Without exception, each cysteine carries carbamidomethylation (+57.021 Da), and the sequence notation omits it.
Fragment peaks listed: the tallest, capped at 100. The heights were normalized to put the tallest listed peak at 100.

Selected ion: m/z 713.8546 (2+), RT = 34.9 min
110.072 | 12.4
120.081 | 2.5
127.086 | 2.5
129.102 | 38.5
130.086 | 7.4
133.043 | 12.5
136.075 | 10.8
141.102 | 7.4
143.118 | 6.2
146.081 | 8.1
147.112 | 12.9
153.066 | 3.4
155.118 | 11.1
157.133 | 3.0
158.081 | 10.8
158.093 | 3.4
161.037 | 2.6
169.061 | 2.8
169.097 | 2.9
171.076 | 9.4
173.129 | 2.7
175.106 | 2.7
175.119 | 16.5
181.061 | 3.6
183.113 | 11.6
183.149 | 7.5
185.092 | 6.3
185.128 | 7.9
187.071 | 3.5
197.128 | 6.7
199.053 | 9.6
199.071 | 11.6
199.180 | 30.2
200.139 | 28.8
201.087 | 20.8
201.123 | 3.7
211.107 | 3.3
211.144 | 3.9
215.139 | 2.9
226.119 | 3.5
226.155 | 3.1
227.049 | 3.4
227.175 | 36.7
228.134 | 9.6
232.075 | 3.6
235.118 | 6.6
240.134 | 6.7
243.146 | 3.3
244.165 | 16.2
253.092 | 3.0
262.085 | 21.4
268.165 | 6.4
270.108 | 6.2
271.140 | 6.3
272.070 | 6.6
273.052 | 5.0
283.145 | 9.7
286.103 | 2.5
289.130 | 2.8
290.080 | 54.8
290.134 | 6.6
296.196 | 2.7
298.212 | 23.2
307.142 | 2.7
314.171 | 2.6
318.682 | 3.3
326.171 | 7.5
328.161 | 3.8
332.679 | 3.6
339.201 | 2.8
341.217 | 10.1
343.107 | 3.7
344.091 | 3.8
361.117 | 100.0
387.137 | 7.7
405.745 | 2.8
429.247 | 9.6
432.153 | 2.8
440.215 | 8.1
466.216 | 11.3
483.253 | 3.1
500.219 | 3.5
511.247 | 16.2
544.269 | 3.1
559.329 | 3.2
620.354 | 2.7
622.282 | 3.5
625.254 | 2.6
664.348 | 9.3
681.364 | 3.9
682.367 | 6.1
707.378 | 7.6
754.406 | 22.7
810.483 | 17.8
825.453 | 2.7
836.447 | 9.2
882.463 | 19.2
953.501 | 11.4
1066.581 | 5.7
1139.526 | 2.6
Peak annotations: 147.11 y1+ +K, 244.17 y2+ +P, 429.25 y4+ +NA, 544.27 y5+ +D, 754.41 y7+ +PL, 825.45 y8+ +A, 882.46 y9+ +G, 953.50 y10+ +A, 1066.58 y11+ +L, 290.08 b2+ +CE, 361.12 b3+ +A, 129.10 y1-H2O+, 130.09 y1-NH3+, 226.16 y2-H2O+, 272.07 b2-H2O+, 343.11 b3-H2O+, 133.04 a1+, 262.09 a2+, 226.12 internal-GAP, 314.17 internal-EAL, 326.17 internal-PLD, 339.20 internal-GAPL, 440.22 internal-PLDN, 511.25 internal-PLDNA
Best candidate: CEALAGAPLDNAPK
Est. probability: 0.99
Modifications: only the fixed ones
Chemical formula: C60H99N17O21S
Theoretical neutral mass: 1425.6922 Da
Mass error: +1.7 ppm
Intensity explained: 41%
From protein: Large ribosomal subunit protein bL12m (MRPL12, P52815)
Protein's organism: Homo sapiens
Measured neutral mass: 1425.695 Da
Order not shown by the fragments: C1-E2, P8-L9, N11-A12

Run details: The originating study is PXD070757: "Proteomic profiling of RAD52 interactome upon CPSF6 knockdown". organism=Homo sapiens. Experimental condition: strain: HEK293T; material: cells; genotype: control shRNA; extract: anti-FLAG immunoprecipitation. Cleaved with trypsin. Mass spectrometer: Q Exactive. Fragmentation method: HCD.